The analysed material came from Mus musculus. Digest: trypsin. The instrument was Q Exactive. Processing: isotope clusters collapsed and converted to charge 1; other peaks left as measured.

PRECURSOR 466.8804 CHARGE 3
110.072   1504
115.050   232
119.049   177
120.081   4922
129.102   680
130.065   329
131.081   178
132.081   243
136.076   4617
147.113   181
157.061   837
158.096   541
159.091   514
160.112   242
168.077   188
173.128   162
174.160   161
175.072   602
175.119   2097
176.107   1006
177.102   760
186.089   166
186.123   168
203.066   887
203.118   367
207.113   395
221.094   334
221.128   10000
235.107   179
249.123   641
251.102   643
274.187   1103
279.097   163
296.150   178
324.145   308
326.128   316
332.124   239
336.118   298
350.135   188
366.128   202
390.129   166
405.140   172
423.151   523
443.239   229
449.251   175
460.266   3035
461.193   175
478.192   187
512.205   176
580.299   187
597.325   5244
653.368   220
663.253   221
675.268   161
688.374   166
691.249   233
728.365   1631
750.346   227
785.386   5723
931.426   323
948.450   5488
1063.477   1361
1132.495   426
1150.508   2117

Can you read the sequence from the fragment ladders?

The 3+ precursor ion, m/z 466.8804, has neutral mass 1397.619 Da.

y series, reading in from the C-terminus, initial value water plus a proton (19.018):
y1 175.119: +156.101 = R
y2 274.187: +99.068 = V
y3 460.266: +186.079 = W
y4 597.325: +137.059 = H
y5 728.365: +131.040 = M
y6 785.386: +57.021 = G
y7 948.450: +163.064 = Y
y8 1063.477: +115.027 = D
y9 1150.508: +87.031 = S
Last y ion to whole peptide (MH+): 248.12 = a gap consistent with F + T

Reading, N- to C-terminus: <248.12>SDYGMHWVR (unresolved stretches are given as masses).

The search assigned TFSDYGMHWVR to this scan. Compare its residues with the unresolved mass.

248.12 Da is TF, whose residues add up to 248.116.
Peptide mass: 1397.619 Da (calculated).

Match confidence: 0.99
Peak identities: 221.128: a2; 785.386: y6; 948.450: y7; 597.325: y4; 120.081: Imm-F; 136.076: Imm-Y; 460.266: y3; 1150.508: y9; 175.119: y1; 728.365: y5; 110.072: Imm-H; 1063.477: y8; 274.187: y2; 203.066: int. SD; 251.102: int. DY-CO; 249.123: b2; 175.072: int. SD-CO; 423.151: int. SDYG; 159.091: Imm-W; 1132.495: y9-H2O; 207.113: int. FS-CO; 221.094: int. YG; 931.426: y7-NH3; 326.128: int. GMH; 324.145: int. HW; 336.118: int. DYG; 332.124: int. FSD-H2O; 443.239: y3-NH3; 366.128: int. SDY; 350.135: int. FSD; 580.299: y4-NH3; 235.107: int. FS; 296.150: int. HW-CO; 512.205: int. GMHW; 279.097: int. DY